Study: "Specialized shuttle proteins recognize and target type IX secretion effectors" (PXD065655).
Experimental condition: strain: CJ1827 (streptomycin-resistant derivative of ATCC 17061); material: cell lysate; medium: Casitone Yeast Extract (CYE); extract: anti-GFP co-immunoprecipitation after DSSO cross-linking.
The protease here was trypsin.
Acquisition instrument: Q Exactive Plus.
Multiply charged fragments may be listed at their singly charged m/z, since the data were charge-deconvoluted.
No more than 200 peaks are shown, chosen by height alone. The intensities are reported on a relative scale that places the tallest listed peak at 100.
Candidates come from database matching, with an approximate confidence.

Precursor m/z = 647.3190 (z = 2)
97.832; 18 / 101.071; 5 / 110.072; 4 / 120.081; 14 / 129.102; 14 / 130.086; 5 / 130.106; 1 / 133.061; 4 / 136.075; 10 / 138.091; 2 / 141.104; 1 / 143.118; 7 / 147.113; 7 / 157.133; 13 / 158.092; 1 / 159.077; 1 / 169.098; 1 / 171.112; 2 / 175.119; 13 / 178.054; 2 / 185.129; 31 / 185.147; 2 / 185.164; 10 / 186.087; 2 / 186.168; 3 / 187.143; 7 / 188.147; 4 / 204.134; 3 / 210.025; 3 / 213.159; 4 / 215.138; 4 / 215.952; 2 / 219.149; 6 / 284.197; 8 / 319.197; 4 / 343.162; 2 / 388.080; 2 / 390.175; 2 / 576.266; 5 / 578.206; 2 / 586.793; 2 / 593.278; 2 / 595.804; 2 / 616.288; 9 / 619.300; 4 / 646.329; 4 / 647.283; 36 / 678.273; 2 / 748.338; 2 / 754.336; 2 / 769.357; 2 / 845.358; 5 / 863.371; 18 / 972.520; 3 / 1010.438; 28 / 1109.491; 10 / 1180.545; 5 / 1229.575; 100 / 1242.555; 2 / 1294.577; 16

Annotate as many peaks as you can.
y1 +K 147.113, y3 +TA 319.197, y6 +NAD 619.300, y7 +E 748.338, y8 +S(fo) 863.371, y9 +F 1010.438, y10 +V 1109.491, y11 +A 1180.545, b2 +IA 185.129, b3 +V 284.197, y1-H2O 129.102, y1-NH3 130.086, y8-H2O 845.358, a2 157.133, Imm-F 120.081, y1-H2O 13C 130.106

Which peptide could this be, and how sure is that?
{"IAVFS(fo)ENADTAK": "fairly high"}

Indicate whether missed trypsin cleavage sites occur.
No missed cleavages.

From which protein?
DUF4198 domain-containing protein (BKM63_12405, A0A1J7CID8), residues 146 to 157 (not unique: other genes encoding it, 1).

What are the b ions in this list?
b2 and b3.

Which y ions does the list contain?
y1, y3, y6, y7, y8, y9, y10 and y11.